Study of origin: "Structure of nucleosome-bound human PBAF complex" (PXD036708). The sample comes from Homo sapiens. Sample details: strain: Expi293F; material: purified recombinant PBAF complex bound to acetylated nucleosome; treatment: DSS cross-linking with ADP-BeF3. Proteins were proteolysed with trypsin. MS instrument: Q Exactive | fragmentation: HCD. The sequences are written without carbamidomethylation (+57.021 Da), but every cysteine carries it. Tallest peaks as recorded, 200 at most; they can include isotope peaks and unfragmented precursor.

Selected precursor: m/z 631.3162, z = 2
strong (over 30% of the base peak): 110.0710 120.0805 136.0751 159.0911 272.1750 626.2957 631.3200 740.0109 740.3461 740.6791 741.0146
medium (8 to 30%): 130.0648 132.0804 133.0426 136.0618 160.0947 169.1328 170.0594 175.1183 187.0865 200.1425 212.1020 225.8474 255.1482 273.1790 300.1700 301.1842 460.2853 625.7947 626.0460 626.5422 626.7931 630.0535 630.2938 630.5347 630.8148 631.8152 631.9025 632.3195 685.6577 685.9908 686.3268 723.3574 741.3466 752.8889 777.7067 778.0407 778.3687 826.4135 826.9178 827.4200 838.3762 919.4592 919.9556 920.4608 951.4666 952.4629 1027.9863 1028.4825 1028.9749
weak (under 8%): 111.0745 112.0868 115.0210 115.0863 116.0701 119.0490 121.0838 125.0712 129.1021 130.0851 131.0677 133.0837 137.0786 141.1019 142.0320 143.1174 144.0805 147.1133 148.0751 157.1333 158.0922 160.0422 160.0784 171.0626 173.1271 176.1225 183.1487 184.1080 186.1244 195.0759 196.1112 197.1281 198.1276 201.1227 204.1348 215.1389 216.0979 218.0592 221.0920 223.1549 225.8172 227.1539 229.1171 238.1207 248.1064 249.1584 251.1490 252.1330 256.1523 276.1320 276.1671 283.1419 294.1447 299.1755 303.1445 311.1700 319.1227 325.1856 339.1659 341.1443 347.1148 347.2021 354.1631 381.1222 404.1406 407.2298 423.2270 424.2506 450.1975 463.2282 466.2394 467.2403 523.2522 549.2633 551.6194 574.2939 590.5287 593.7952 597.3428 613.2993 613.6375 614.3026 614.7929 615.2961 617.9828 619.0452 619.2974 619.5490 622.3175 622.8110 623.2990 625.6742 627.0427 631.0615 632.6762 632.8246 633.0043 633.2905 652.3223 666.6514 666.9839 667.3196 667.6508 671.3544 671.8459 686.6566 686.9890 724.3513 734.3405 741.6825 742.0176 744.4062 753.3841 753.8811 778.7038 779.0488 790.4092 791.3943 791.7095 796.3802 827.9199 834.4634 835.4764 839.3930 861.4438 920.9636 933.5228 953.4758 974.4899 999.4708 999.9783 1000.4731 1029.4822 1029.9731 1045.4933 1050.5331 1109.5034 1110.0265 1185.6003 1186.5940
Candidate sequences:
1. NPVLDAWYGAR (fairly high)
Molecular formula: C58H84N16O16; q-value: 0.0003; From protein: Actin-related protein 5 (ACTR5, Q9H9F9); Location: 528-538; Organism: Homo sapiens; Neutral mass: 1260.618 Da; Peptide ends: one end was not made by the enzyme
Assigned peaks: immonium W 159.0911 | immonium Y 136.0751 | parent²⁺ 631.3200 | y1 175.1183 | y8 951.4666 | y7 838.3762 | immonium W isotope 160.0947 | b2 212.1020 | y8 isotope 952.4629 | y6 723.3574 | b3 311.1700 | immonium Y isotope 137.0786 | y4 466.2394 | y1-NH3 158.0922 | b3-NH3 294.1447 | b2-NH3 195.0759 | y10²⁺ 574.2939 | parent-H2O²⁺ 622.3175 | y5 652.3223 | immonium R-NH3 112.0868 | parent-NH3²⁺ 622.8110 | y9 1050.5331 | b4 424.2506 | a2 184.1080 | b4-NH3 407.2298 | y1 isotope 176.1225 | y4 isotope 467.2403